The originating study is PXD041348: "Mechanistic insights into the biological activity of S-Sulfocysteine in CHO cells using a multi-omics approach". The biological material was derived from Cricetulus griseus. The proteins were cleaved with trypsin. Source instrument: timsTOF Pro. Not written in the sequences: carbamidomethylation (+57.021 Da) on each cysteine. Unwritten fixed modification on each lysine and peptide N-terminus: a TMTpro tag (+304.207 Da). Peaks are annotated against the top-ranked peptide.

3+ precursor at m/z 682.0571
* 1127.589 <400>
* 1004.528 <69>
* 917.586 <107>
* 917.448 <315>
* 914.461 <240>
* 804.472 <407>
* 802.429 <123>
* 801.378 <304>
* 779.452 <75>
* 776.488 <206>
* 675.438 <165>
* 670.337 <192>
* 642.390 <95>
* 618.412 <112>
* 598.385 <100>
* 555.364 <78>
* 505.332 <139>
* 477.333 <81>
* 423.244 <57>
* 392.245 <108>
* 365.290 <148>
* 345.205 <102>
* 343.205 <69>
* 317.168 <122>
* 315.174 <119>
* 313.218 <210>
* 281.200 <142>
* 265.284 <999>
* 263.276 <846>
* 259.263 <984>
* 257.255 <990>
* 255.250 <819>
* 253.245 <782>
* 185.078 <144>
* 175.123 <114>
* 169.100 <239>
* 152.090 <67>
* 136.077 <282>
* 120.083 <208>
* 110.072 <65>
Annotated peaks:
y5	555.364
y6 +S	642.390
y7 +C	802.429
y8 +D	917.448
y10 +PI	1127.589
b1 +S	392.245
b2 +L	505.332
b3 +L	618.412
b4 +G	675.438
b5 +E	804.472
a2	477.333
a5	776.488
Peptide matches:
#1 SLLGELPIDCSPALVR 90%
Chemical formula: C84[13C]7H155N21[15N]2O27S; Monoisotopic mass: 2043.1359 Da; Matched intensity: 21%; Bonds covered: 10 of 15; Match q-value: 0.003; Protein match: GATOR complex protein NPRL3 (Nprl3, A0A9J7JUB2); Residues: 282-297; Species: Cricetulus griseus